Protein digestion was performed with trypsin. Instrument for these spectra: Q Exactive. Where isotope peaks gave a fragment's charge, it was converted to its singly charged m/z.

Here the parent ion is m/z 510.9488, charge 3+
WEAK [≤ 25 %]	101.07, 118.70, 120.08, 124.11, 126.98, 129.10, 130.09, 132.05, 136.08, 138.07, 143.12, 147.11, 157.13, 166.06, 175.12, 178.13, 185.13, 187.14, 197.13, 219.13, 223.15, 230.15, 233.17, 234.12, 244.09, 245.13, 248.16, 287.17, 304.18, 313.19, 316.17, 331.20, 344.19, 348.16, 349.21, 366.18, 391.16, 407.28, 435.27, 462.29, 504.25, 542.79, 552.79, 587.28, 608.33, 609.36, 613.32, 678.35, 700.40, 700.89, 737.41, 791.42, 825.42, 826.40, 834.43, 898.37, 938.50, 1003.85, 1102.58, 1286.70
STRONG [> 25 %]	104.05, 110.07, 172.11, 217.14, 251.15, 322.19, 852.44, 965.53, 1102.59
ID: MIAIHLDGAFLTTK
Confidence: very high
Intensity explained: 78%
Observed mass: 1529.825 Da
Stretches of unproven order: G8-A9
Fragment matches: {"104.05": "M immonium", "110.07": "H immonium", "120.08": "F immonium", "129.10": "y1-18", "130.09": "y1-17", "147.11": "y1", "157.13": "internal IA-28", "185.13": "internal IA", "217.14": "a2", "223.15": "internal IH-28", "230.15": "y2-18", "244.09": "internal DGA", "245.13": "b2", "248.16": "y2", "251.15": "internal IH", "316.17": "b3", "322.19": "internal AIH", "331.20": "y3-18", "349.21": "y3", "366.18": "internal HLD", "391.16": "internal DGAF", "435.27": "internal IAIH", "462.29": "y4", "542.79": "y10-18^2", "608.33": "y11^2", "609.36": "y5", "700.40": "y13^2", "737.41": "y7", "834.43": "y8-18", "852.44": "y8", "965.53": "y9", "1102.59": "y10", "1286.70": "y12"}